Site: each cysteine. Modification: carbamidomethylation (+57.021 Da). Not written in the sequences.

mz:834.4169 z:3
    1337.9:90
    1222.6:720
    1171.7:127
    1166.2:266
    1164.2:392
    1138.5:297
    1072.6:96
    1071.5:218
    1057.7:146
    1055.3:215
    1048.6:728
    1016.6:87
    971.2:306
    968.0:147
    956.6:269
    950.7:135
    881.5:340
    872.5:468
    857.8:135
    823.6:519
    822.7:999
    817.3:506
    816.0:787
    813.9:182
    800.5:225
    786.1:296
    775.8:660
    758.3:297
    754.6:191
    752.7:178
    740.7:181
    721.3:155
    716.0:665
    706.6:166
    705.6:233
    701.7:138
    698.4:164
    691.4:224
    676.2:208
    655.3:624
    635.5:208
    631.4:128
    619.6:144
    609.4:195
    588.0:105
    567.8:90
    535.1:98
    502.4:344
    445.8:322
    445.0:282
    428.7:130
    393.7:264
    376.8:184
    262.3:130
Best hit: GTSQVEGVVTLTQDDQGPTTVNVR
ID confidence: 90%
Not ruled out: none close
Chemical formula: C103H173N31O41
Monoisotopic mass: 2500.2405 Da
Precursor mass error: -4.7 ppm
Explained intensity: 37%
Bond coverage: 11 of 23
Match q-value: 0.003
Measured neutral mass: 2500.229 Da
Stretches of unproven order: S3-E6, G7-V8, T10-L11, T12-D15, Q16-G17, P18-T19, T20-V21, N22-V23
Ion assignments: 822.7: y15++, 1048.6: b21-H2O++, 1222.6: y23++, 716.0: y13++, 872.5: y16++, 1164.2: b23++, 971.2: y9, 786.1: y7, 445.0: a5, 393.7: y7++, 1057.7: b21++, 950.7: y18++, 1171.7: y22++, 588.0: y5

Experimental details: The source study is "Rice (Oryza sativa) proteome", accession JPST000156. This sample is of Oryza sativa origin. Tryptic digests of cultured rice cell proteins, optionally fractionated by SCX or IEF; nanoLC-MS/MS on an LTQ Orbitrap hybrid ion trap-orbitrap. Recorded for this sample: material: undifferentiated cultured cells; extract: tryptic digest; fraction: IEF fraction 1. The protease here was trypsin. Spectra were acquired on LTQ Orbitrap. Fragment tolerance: 0.5 m/z.